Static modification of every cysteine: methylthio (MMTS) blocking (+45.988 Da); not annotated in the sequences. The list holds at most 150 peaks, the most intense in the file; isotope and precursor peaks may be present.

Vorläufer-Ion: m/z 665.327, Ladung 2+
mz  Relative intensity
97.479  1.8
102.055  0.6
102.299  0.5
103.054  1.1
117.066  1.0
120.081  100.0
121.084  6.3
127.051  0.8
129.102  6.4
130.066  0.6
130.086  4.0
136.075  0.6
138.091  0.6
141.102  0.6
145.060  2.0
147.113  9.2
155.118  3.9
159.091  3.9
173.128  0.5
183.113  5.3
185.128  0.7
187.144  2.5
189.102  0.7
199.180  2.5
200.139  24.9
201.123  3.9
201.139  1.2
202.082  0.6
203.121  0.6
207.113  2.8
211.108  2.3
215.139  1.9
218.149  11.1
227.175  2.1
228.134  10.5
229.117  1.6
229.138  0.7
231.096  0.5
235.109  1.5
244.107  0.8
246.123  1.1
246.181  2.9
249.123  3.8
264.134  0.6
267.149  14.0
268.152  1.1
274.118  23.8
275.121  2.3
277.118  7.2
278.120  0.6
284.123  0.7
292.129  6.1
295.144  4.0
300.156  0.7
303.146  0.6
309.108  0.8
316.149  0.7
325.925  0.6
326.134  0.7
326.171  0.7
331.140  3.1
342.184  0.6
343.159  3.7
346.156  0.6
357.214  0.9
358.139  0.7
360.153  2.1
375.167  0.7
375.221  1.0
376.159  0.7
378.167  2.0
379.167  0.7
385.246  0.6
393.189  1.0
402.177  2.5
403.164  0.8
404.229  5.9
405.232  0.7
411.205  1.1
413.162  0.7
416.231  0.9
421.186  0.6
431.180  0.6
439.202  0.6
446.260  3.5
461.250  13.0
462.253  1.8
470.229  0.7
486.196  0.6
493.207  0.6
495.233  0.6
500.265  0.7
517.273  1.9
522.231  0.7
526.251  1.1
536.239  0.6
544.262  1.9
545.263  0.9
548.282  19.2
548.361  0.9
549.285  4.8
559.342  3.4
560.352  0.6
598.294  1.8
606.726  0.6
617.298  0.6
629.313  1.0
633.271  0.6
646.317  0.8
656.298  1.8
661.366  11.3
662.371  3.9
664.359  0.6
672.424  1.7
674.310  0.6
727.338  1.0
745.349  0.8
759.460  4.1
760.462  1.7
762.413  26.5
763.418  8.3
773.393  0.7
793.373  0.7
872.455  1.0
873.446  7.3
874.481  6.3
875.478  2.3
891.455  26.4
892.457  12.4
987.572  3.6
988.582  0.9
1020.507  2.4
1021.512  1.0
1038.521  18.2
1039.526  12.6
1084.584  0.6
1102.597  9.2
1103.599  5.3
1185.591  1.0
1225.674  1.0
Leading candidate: GSFFETLSGWAK
Chance of being right: 99%
Other candidates: nothing close
Modified residues: none | Chemical formula: C63H88N14O18 | Calculated monoisotopic mass: 1328.6401 Da | Explained intensity: 77% | Cleavages seen: 10 of 11 | Source protein: Acetyl-CoA carboxylase (ACC1, Q00955) | Location: 1864-1875 | Order not shown by the fragments: G1-S2
Marked peaks: [(102.055, "Imm-E"), (117.066, "a2"), (120.081, "Imm-F"), (121.084, "Imm-F isotope"), (127.051, "b2-18"), (129.102, "y1-18"), (130.086, "y1-17"), (145.060, "b2"), (147.113, "y1"), (159.091, "Imm-W"), (187.144, "int. TL-28"), (200.139, "y2-18"), (201.123, "y2-17"), (207.113, "int. SF-28"), (215.139, "int. TL"), (218.149, "y2"), (231.096, "int. ET"), (235.109, "int. SF"), (244.107, "int. GW"), (249.123, "int. FE-28"), (264.134, "a3"), (267.149, "int. FF-28"), (268.152, "int. FF-28 isotope"), (274.118, "b3-18"), (275.121, "b3-18 isotope"), (277.118, "int. FE"), (278.120, "int. FE isotope"), (292.129, "b3"), (295.144, "int. FF"), (331.140, "int. SGW"), (360.153, "int. FET-18"), (378.167, "int. FET"), (379.167, "int. FET isotope"), (402.177, "int. SGWA"), (404.229, "y3"), (405.232, "y3 isotope"), (421.186, "b4-18"), (461.250, "y4"), (462.253, "y4 isotope"), (548.282, "y5"), (549.285, "y5 isotope"), (661.366, "y6"), (662.371, "y6 isotope"), (762.413, "y7"), (763.418, "y7 isotope"), (873.446, "y8-18"), (891.455, "y8"), (892.457, "y8 isotope"), (1020.507, "y9-18"), (1021.512, "y9-18 isotope"), (1038.521, "y9"), (1039.526, "y9 isotope"), (1185.591, "y10")]

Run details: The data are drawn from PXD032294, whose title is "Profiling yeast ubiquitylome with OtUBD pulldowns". Taxonomy: Saccharomyces cerevisiae. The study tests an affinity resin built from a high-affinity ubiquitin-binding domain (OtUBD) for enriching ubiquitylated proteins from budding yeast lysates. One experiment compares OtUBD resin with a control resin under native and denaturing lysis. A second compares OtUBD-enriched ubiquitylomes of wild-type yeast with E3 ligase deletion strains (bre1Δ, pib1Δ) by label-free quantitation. The sample: material: whole cell lysate, affinity pulldown eluate; medium: YPD; time: mid-exponential phase. The peptides result from digestion with trypsin. The mass spectrometer used for acquisition was Q Exactive.